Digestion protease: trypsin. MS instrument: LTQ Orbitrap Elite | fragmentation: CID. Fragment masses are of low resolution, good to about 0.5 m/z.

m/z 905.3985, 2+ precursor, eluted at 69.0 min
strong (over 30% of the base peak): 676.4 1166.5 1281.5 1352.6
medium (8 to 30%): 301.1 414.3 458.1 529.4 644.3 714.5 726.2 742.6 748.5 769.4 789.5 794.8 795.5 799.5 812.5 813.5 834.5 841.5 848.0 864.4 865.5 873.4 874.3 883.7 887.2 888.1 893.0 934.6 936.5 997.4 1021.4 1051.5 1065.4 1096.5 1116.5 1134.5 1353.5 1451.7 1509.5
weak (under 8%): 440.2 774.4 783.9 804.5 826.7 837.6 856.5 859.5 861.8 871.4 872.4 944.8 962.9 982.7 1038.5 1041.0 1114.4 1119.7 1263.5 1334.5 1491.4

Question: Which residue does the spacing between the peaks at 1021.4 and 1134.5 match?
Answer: The spacing comes out at 113.1. That corresponds to leucine or isoleucine (L/I), residue mass 113.1.

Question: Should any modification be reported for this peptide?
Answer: Yes, oxidation on M10.

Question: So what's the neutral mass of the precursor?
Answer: 1808.782 Da, where the mass equals 2 times (m/z − 1.00728).

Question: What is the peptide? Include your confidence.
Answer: DAGDVADDDM(ox)IFDIGPK
Probability correct: 0.99
Close rivals: none close

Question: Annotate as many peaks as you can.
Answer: y3 (301.1) | y4 (414.3) | b5-H2O (440.2) | b5 (458.1) | y5 (529.4) | b7 (644.3) | y6 (676.4) | y14 2+ (783.9) | y7 (789.5) | y15 2+ (812.5) | y16 2+ (848.0) | y8 (936.5) | b10 (1021.4) | y9 (1051.5) | b11-H2O (1116.5) | b11 (1134.5) | y10 (1166.5) | y11 or b12 (1281.5) | y12-H2O (1334.5) | y12 (1352.6) | y12 isotope (1353.5) | y13 (1451.7) | b14 (1509.5)

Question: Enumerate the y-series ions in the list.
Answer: y3, y4, y5, y6, y7, y8, y9, y10, y12, y13, y14, y15 and y16.

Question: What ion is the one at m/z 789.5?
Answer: That peak, m/z 789.5, is y7: the last 7 residues (IFDIGPK), charge 1+.

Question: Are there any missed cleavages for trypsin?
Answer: It has none.

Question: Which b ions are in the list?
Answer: b5, b7, b10, b11 and b14.